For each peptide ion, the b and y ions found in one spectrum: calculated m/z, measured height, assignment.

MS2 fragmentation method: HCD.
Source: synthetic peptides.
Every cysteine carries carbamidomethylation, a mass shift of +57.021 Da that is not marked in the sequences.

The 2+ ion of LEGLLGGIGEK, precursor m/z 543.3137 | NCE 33
m/z 147.1128 (39.4) <y1>
m/z 243.1339 (62.0) <b2>
m/z 276.1554 (8.2) <y2>
m/z 300.1554 (56.8) <b3>
m/z 333.1768 (19.6) <y3>
m/z 413.2395 (15.3) <b4>
m/z 503.2824 (8.7) <y5>
m/z 560.3038 (63.7) <y6>
m/z 673.3879 (62.6) <y7>
m/z 786.4720 (7.6) <y8>
m/z 843.4935 (100.0) <y9>
m/z 972.5360 (17.1) <y10>

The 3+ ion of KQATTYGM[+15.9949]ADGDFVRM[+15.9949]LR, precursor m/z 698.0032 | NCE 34
m/z 175.1190 (91.7) <y1>
m/z 257.1608 (30.2) <b2>
m/z 288.2030 (15.3) <y2>
m/z 328.1979 (20.4) <b3>
m/z 419.2418 (51.6) <y6 2+>
m/z 429.2456 (8.6) <b4>
m/z 505.2660 (100.0) <y8 2+>
m/z 562.7795 (11.0) <y9 2+>
m/z 598.2980 (11.5) <y10 2+>
m/z 693.3566 (8.7) <b6>
m/z 700.3265 (16.2) <y12 2+>
m/z 781.8582 (15.1) <y13 2+>
m/z 832.3820 (22.6) <y14 2+>
m/z 837.4764 (9.5) <y6>
m/z 882.9058 (23.5) <y15 2+>
m/z 982.4537 (20.4) <y17 2+>
m/z 1009.5248 (9.4) <y8>

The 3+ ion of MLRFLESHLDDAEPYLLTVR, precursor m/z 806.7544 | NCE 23
m/z 175.1190 (5.0) <y1>
m/z 375.2350 (2.0) <y3>
m/z 431.2633 (9.5) <y7 2+>
m/z 488.3191 (1.5) <y4>
m/z 507.7631 (20.0) <b8 2+>
m/z 564.3051 (21.0) <b9 2+>
m/z 601.4032 (1.8) <y5>
m/z 621.8186 (17.7) <b10 2+>
m/z 679.3321 (26.4) <b11 2+>
m/z 714.8506 (28.6) <b12 2+>
m/z 764.4665 (1.8) <y6>
m/z 771.4016 (5.3) <y13 2+>
m/z 779.3719 (100.0) <b13 2+>
m/z 790.4280 (13.4) <b6>
m/z 814.9175 (14.5) <y14 2+>
m/z 827.8983 (1.7) <b14 2+>
m/z 861.5193 (68.4) <y7>
m/z 877.4600 (2.3) <b7>
m/z 879.4388 (1.5) <y15 2+>
m/z 909.4300 (5.1) <b15 2+>
m/z 965.9720 (4.7) <b16 2+>
m/z 990.5618 (11.8) <y8>
m/z 1014.5189 (5.0) <b8>
m/z 1022.5140 (7.1) <b17 2+>
m/z 1061.5990 (11.7) <y9>
m/z 1176.6259 (5.7) <y10>
m/z 1291.6528 (14.9) <y11>
m/z 1404.7369 (4.9) <y12>

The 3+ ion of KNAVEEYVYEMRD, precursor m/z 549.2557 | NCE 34
m/z 134.0448 (8.0) <y1>
m/z 243.1452 (2.7) <b2>
m/z 271.6503 (0.9) <b5 2+>
m/z 290.1459 (5.9) <y2>
m/z 314.1823 (3.3) <b3>
m/z 336.1716 (2.0) <b6 2+>
m/z 357.1498 (11.7) <y5 2+>
m/z 406.6840 (1.1) <y6 2+>
m/z 413.2507 (7.6) <b4>
m/z 417.7032 (1.2) <b7 2+>
m/z 421.1864 (52.8) <y3>
m/z 542.2933 (11.2) <b5>
m/z 550.2289 (47.6) <y4>
m/z 671.3359 (40.3) <b6>
m/z 713.2923 (100.0) <y5>
m/z 756.8612 (0.4) <b12 2+>
m/z 812.3607 (18.5) <y6>
m/z 834.3992 (28.9) <b7>
m/z 933.4677 (6.5) <b8>
m/z 975.4241 (2.1) <y7>
m/z 1096.5310 (0.4) <b9>

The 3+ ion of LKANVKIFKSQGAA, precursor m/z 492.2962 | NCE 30
m/z 161.0921 (12.6) <y2>
m/z 218.1135 (3.4) <y3>
m/z 242.1863 (21.3) <b2>
m/z 313.2234 (4.6) <b3>
m/z 327.7185 (7.2) <b6 2+>
m/z 384.2605 (7.0) <b7 2+>
m/z 433.2041 (4.1) <y5>
m/z 457.7947 (3.8) <b8 2+>
m/z 475.2769 (7.6) <y9 2+>
m/z 526.3348 (19.5) <b5>
m/z 561.2991 (6.2) <y6>
m/z 581.8326 (8.3) <y11 2+>
m/z 617.3511 (100.0) <y12 2+>
m/z 654.4297 (9.6) <b6>
m/z 681.3986 (66.6) <y13 2+>
m/z 693.4168 (12.2) <b13 2+>
m/z 708.3675 (29.5) <y7>
m/z 821.4516 (28.0) <y8>
m/z 949.5466 (7.8) <y9>

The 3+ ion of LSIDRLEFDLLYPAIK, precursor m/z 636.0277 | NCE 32
m/z 147.1128 (20.3) <y1>
m/z 201.1234 (35.8) <b2>
m/z 260.1969 (20.9) <y2>
m/z 331.2340 (6.0) <y3>
m/z 414.2347 (6.4) <b7 2+>
m/z 428.2867 (100.0) <y4>
m/z 545.2824 (15.0) <b9 2+>
m/z 585.3355 (5.1) <b5>
m/z 591.3501 (65.3) <y5>
m/z 601.8244 (5.6) <b10 2+>
m/z 704.4341 (49.4) <y6>
m/z 739.4243 (9.8) <y12 2+>
m/z 796.9377 (24.3) <y13 2+>
m/z 817.5182 (22.4) <y7>
m/z 827.4622 (26.8) <b7>
m/z 853.4798 (65.2) <y14 2+>
m/z 896.9958 (82.0) <y15 2+>
m/z 932.5452 (16.5) <y8>
m/z 974.5306 (7.8) <b8>
m/z 1079.6135 (7.3) <y9>
m/z 1089.5575 (64.9) <b9>
m/z 1202.6416 (27.4) <b10>

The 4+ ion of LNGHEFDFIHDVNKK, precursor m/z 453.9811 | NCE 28
m/z 147.1128 (30.7) <y1>
m/z 228.1343 (5.8) <b2>
m/z 275.2078 (9.3) <y2>
m/z 370.7061 (29.2) <y6 2+>
m/z 389.2507 (3.3) <y3>
m/z 407.1799 (0.9) <b7 2+>
m/z 427.2481 (7.1) <y7 2+>
m/z 488.3191 (6.8) <y4>
m/z 500.7823 (20.9) <y8 2+>
m/z 510.2563 (24.2) <y12 3+>
m/z 529.2634 (30.0) <y13 3+>
m/z 558.2958 (9.0) <y9 2+>
m/z 567.2778 (100.0) <y14 3+>
m/z 603.3461 (14.6) <y5>
m/z 631.8300 (9.4) <y10 2+>
m/z 663.2991 (1.3) <b11 2+>
m/z 696.3513 (12.0) <y11 2+>
m/z 740.4050 (14.4) <y6>
m/z 764.8808 (2.6) <y12 2+>
m/z 853.4890 (1.2) <y7>
m/z 960.4210 (5.1) <b8>
m/z 1000.5574 (1.4) <y8>

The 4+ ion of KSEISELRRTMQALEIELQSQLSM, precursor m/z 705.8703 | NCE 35
m/z 150.0583 (39.3) <y1>
m/z 216.1343 (1.1) <b2>
m/z 237.0903 (67.7) <y2>
m/z 350.1744 (7.1) <y3>
m/z 478.2330 (1.4) <y4>
m/z 548.6348 (1.6) <b14 3+>
m/z 591.6490 (17.0) <b15 3+>
m/z 629.3436 (22.5) <b16 3+>
m/z 666.3586 (4.8) <b11 2+>
m/z 672.3578 (100.0) <b17 3+>
m/z 674.3356 (2.9) <b6>
m/z 710.0526 (22.3) <b18 3+>
m/z 716.3819 (4.1) <y18 3+>
m/z 752.7387 (15.8) <b19 3+>
m/z 765.9065 (1.2) <b13 2+>
m/z 781.7494 (8.2) <b20 3+>
m/z 787.4196 (1.8) <b7>
m/z 788.4067 (0.8) <y20 3+>
m/z 822.4485 (3.7) <b14 2+>
m/z 824.4356 (3.0) <b21 3+>
m/z 862.1303 (2.4) <b22 3+>
m/z 886.9698 (22.8) <b15 2+>
m/z 943.5118 (13.7) <b16 2+>
m/z 943.5208 (13.7) <b8>
m/z 1008.0331 (66.9) <b17 2+>
m/z 1064.5752 (28.3) <b18 2+>
m/z 1128.6045 (6.9) <b19 2+>
m/z 1172.1205 (3.8) <b20 2+>
m/z 1236.1498 (4.3) <b21 2+>

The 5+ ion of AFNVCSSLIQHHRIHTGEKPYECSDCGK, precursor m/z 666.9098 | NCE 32
m/z 147.1128 (53.6) <y1>
m/z 204.1343 (43.7) <y2>
m/z 219.1128 (94.6) <b2>
m/z 333.1557 (66.2) <b3>
m/z 364.1649 (92.8) <y3>
m/z 432.2242 (14.2) <b4>
m/z 558.2103 (49.3) <y9 2+>
m/z 566.2239 (14.9) <y5>
m/z 622.2578 (14.5) <y10 2+>
m/z 646.2928 (28.3) <y16 3+>
m/z 691.9792 (27.8) <y17 3+>
m/z 737.6655 (30.9) <y18 3+>
m/z 780.3516 (42.8) <y19 3+>
m/z 818.0463 (29.5) <y20 3+>
m/z 855.2971 (29.9) <y7>
m/z 884.7517 (24.3) <y22 3+>
m/z 913.7624 (91.0) <y23 3+>
m/z 951.4500 (31.2) <b24 3+>
m/z 967.1060 (100.0) <y24 3+>
m/z 1105.9945 (19.7) <y18 2+>
m/z 1115.4132 (60.9) <y9>

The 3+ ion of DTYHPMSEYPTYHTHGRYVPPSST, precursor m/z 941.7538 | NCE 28
m/z 207.0975 (2.6) <y2>
m/z 217.0819 (2.4) <b2>
m/z 391.1823 (10.2) <y4>
m/z 488.2351 (100.0) <y5>
m/z 517.2042 (45.6) <b4>
m/z 669.8311 (5.2) <y12 2+>
m/z 745.2974 (3.9) <b6>
m/z 850.4130 (3.9) <y15 2+>
m/z 862.3565 (7.1) <b14 2+>
m/z 931.9446 (6.3) <y16 2+>
m/z 961.3720 (4.7) <b8>
m/z 963.4894 (9.9) <y9>
m/z 1039.9819 (5.7) <y18 2+>
m/z 1100.5483 (11.8) <y10>
m/z 1105.5022 (5.4) <y19 2+>
m/z 1118.9789 (9.6) <b18 2+>
m/z 1124.4353 (6.8) <b9>
m/z 1154.0286 (66.1) <y20 2+>
m/z 1168.5131 (37.7) <b19 2+>
m/z 1201.5961 (5.5) <y11>
m/z 1338.6549 (3.5) <y12>

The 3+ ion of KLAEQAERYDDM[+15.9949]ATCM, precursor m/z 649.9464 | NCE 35
m/z 150.0583 (25.0) <y1>
m/z 242.1863 (40.1) <b2>
m/z 310.0890 (27.9) <y2>
m/z 313.2234 (7.8) <b3>
m/z 442.2660 (3.2) <b4>
m/z 463.7563 (2.9) <b8 2+>
m/z 602.8015 (11.8) <b10 2+>
m/z 660.3149 (100.0) <b11 2+>
m/z 733.8326 (16.1) <b12 2+>
m/z 769.3512 (10.4) <b13 2+>
m/z 819.8751 (2.8) <b14 2+>
m/z 1319.6227 (4.3) <b11>

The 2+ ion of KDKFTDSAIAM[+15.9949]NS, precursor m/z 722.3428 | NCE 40
m/z 106.0499 (17.4) <y1>
m/z 220.0928 (52.7) <y2>
m/z 244.1292 (52.6) <b2>
m/z 367.1282 (29.1) <y3>
m/z 372.2242 (34.4) <b3>
m/z 447.2218 (9.9) <b8 2+>
m/z 519.2925 (19.7) <b4>
m/z 539.2824 (9.2) <b10 2+>
m/z 620.3402 (14.3) <b5>
m/z 735.3672 (25.0) <b6>
m/z 822.3992 (20.4) <b7>
m/z 893.4363 (100.0) <b8>
m/z 1006.5204 (27.4) <b9>
m/z 1077.5575 (34.2) <b10>

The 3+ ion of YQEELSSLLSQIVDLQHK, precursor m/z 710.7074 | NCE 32
m/z 147.1128 (10.4) <y1>
m/z 284.1717 (34.4) <y2>
m/z 292.1292 (76.5) <b2>
m/z 370.2085 (3.6) <y6 2+>
m/z 412.2303 (17.2) <y3>
m/z 421.1718 (16.0) <b3>
m/z 426.7505 (5.0) <y7 2+>
m/z 525.3143 (34.9) <y4>
m/z 534.2958 (14.0) <y9 2+>
m/z 550.2144 (9.9) <b4>
m/z 590.8379 (10.8) <y10 2+>
m/z 640.3413 (60.3) <y5>
m/z 647.3799 (6.2) <y11 2+>
m/z 663.2985 (9.0) <b5>
m/z 690.8959 (12.4) <y12 2+>
m/z 734.4119 (23.5) <y13 2+>
m/z 739.4097 (100.0) <y6>
m/z 790.9540 (15.6) <y14 2+>
m/z 837.3625 (6.0) <b7>
m/z 852.4938 (59.7) <y7>
m/z 855.4753 (8.4) <y15 2+>
m/z 919.9965 (21.8) <y16 2+>
m/z 950.4465 (13.1) <b8>
m/z 980.5524 (24.5) <y8>
m/z 1063.5306 (4.9) <b9>
m/z 1067.5844 (91.9) <y9>
m/z 1180.6685 (48.3) <y10>
m/z 1293.7526 (5.2) <y11>
m/z 1380.7845 (8.8) <y12>
m/z 1467.8165 (8.5) <y13>

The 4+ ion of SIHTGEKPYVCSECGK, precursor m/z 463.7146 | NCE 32
m/z 147.1128 (14.0) <y1>
m/z 201.1234 (9.9) <b2>
m/z 204.1343 (35.7) <y2>
m/z 290.6234 (4.0) <y5 2+>
m/z 338.1823 (63.0) <b3>
m/z 364.1649 (94.5) <y3>
m/z 370.6387 (7.6) <y6 2+>
m/z 377.1981 (3.7) <b7 2+>
m/z 425.7245 (5.3) <b8 2+>
m/z 439.2299 (23.7) <b4>
m/z 493.2075 (26.6) <y4>
m/z 496.2514 (5.8) <b5>
m/z 507.2562 (50.2) <b9 2+>
m/z 551.2449 (6.0) <y14 3+>
m/z 556.7904 (31.9) <b10 2+>
m/z 580.2396 (100.0) <y5>
m/z 625.2940 (22.2) <b6>
m/z 636.8057 (3.2) <b11 2+>
m/z 680.3217 (2.8) <b12 2+>
m/z 740.2702 (39.0) <y6>
m/z 753.3890 (14.5) <b7>
m/z 839.3386 (2.7) <y7>
m/z 1002.4019 (2.9) <y8>
m/z 1013.5051 (4.2) <b9>
m/z 1099.4547 (3.8) <y9>